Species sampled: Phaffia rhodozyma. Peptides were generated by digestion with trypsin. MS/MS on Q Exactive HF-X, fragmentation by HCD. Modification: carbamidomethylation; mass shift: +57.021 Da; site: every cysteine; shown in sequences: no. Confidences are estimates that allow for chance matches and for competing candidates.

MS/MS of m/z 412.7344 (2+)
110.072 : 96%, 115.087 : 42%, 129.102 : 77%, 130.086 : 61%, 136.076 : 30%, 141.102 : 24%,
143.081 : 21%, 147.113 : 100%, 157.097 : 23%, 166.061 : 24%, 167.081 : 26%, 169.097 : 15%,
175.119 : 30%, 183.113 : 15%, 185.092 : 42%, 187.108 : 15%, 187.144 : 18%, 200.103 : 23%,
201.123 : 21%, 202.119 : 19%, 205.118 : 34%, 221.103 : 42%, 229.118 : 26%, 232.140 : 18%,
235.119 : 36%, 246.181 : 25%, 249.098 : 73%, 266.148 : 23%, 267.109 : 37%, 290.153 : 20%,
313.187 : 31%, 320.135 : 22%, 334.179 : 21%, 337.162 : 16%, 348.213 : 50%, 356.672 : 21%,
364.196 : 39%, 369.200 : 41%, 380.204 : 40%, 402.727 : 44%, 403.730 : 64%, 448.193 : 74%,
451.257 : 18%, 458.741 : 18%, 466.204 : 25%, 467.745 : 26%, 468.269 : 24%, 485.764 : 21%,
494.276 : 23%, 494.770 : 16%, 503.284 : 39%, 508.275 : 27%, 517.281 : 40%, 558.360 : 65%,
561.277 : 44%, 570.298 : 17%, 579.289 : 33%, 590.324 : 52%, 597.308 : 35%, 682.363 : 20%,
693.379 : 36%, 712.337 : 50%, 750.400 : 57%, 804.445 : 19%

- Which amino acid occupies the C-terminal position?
  It is lysine (K).

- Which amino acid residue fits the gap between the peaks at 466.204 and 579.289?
  The distance between the peaks is 113.085, which fits the residue mass of leucine or isoleucine (L/I), 113.084.

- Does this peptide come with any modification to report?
  None.

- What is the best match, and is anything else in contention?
  EHAQLVK (99%)

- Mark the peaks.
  [(147.113, "y1"), (246.181, "y2"), (558.360, "y5"), (348.213, "y6++"), (267.109, "b2"), (466.204, "b4"), (579.289, "b5"), (129.102, "y1-H2O"), (130.086, "y1-NH3"), (249.098, "b2-H2O"), (320.135, "b3-H2O"), (448.193, "b4-H2O"), (561.277, "b5-H2O"), (403.730, "parent-H2O++"), (313.187, "internal AQL"), (337.162, "internal HAQ"), (110.072, "Imm-H")]
Likely interfering peptide: LDEVHGR, charge 2, m/z 413.21; its peaks: y1 175.119, b2 229.118, y2 232.140, y3 369.200, y4 468.269, y5 597.308, y6 712.337